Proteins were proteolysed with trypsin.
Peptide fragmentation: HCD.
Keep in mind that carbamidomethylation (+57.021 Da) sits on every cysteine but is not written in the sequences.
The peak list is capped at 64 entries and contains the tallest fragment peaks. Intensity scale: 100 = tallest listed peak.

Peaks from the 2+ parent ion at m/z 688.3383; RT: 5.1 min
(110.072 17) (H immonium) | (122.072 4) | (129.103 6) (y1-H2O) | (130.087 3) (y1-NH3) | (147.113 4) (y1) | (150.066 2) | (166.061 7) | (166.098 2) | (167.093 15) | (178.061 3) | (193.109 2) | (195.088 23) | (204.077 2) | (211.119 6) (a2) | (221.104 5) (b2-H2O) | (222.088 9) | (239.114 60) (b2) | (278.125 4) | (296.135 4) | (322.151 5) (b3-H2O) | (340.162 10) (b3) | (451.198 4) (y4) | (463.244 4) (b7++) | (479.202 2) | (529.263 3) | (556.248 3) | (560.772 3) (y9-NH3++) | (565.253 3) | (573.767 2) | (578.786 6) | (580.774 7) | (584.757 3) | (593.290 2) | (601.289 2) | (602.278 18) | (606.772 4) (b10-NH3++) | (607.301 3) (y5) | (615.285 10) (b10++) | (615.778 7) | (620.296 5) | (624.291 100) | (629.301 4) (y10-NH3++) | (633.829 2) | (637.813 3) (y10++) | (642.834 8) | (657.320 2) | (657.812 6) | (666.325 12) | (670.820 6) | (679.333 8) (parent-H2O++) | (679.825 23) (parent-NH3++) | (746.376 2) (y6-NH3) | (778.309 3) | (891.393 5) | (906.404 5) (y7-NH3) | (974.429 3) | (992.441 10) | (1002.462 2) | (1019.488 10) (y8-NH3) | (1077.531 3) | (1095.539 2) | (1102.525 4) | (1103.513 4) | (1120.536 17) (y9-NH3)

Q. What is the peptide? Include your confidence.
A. THTLCRRCGSK
ID confidence: almost certain
Alternatives: n/a

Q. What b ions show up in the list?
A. b2, b3, b7 and b10.